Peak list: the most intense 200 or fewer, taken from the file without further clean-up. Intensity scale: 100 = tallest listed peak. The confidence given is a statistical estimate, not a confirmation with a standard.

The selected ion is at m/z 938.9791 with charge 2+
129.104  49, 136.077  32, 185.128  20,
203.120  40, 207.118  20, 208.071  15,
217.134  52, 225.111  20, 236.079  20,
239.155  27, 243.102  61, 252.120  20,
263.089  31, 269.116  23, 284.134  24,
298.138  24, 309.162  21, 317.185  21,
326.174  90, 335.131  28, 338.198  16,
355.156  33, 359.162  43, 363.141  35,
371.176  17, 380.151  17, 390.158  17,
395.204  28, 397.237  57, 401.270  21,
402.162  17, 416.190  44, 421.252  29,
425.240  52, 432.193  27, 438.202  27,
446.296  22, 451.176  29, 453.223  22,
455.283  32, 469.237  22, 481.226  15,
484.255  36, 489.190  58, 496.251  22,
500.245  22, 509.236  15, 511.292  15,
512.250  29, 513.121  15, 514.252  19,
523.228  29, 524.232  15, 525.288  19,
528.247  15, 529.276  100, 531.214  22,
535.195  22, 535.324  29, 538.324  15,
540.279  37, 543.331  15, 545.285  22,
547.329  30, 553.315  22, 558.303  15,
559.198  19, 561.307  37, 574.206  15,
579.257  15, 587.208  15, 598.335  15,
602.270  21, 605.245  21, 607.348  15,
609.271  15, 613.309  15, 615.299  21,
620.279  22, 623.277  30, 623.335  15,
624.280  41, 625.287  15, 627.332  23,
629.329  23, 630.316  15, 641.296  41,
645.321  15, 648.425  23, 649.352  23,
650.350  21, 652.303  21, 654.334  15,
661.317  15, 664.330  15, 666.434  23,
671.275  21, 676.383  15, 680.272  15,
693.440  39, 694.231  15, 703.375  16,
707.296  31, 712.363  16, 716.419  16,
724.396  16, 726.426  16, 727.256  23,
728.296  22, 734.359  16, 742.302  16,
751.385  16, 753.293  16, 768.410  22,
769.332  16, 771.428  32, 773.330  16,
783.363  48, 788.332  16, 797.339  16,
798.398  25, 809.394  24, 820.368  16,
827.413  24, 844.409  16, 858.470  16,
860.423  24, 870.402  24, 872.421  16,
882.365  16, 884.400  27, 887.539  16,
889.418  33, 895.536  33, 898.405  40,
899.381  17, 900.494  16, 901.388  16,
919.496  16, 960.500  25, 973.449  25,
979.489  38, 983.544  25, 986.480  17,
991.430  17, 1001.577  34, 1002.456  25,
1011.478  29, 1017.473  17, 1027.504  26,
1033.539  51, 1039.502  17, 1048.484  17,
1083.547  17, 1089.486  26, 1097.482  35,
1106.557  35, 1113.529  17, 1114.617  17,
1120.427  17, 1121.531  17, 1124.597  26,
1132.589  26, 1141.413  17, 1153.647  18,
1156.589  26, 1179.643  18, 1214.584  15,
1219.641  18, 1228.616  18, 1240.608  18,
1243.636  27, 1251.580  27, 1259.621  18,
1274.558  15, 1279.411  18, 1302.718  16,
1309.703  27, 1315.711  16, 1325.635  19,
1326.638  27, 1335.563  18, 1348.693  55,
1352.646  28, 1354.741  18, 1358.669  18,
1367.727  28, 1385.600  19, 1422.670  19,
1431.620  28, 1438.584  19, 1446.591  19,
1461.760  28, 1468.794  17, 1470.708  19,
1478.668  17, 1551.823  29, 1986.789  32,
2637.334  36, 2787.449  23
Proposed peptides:
1. GPFNIESVM[+15.9949]DPIDVKIS (prob. 0.90)
Chemical formula: C83H133N19O28S | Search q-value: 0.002
Marked peaks:
- 446.30: y4
- 561.31: y5 +D
- 1033.54: y9
- 1132.59: y10 +V
- 1219.64: y11 +S
- 1348.69: y12 +E
- 1461.76: y13 +I
- 416.19: b4
- 529.28: b5 +I
- 844.41: b8 +ESV
- 991.43: b9 +M[+15.9949]
- 1431.62: b13
- 543.33: y5-H2O
- 1114.62: y10-H2O
- 558.30: y10-NH3^2
- 284.13: b3-H2O
- 512.25: b5-NH3
- 641.30: b6-NH3
- 728.30: b7-NH3
- 827.41: b8-NH3
- 973.45: b9-H2O
- 1089.49: b10-NH3

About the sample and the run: Source species: Homo sapiens. Sample details: run type: fraction series; strain: IHW09063; material: HLA-homozygous B lymphoblastoid cells; medium: RPMI with 15% fetal bovine serum and sodium pyruvate; extract: HLA-DQ-bound peptides (SPVL3 antibody affinity eluate); fraction: RP-HPLC fraction 24. Digestion protocol: none (no protease). MS used: TripleTOF 5600.